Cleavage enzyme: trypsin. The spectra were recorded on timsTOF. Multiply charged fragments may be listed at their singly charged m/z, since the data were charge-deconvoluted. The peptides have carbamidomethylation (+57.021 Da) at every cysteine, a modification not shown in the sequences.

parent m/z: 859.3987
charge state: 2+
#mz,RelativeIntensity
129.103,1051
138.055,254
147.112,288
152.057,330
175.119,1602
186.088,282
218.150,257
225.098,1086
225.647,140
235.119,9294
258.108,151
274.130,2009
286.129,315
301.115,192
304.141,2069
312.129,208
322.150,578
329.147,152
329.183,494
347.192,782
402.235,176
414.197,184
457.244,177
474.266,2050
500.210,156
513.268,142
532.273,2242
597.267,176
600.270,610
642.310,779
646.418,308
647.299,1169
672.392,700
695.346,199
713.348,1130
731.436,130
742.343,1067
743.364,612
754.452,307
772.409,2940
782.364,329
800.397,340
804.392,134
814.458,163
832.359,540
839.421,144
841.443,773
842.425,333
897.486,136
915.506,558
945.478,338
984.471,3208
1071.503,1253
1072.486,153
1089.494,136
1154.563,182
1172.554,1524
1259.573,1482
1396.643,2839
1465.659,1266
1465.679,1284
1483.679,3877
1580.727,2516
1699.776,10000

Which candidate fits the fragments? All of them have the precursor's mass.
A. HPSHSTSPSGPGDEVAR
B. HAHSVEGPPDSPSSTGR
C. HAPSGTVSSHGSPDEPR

Selected: A, HPSHSTSPSGPGDEVAR.

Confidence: 99%
Explained peaks:
175.119 → y1
225.098 → internal SH
235.119 → b2
304.141 → b3-H2O
312.129 → internal SHS
322.150 → b3
329.147 → internal SPSG
457.244 → y4-NH3
474.266 → y4
597.267 → internal PSHSTS
647.299 → b6
742.343 → y15++
743.364 → y7
800.397 → y8
984.471 → y10
1071.503 → y11
1072.486 → b11
1172.554 → y12
1259.573 → y13
1396.643 → y14
1465.659 → y15-H2O
1483.679 → y15
1580.727 → y16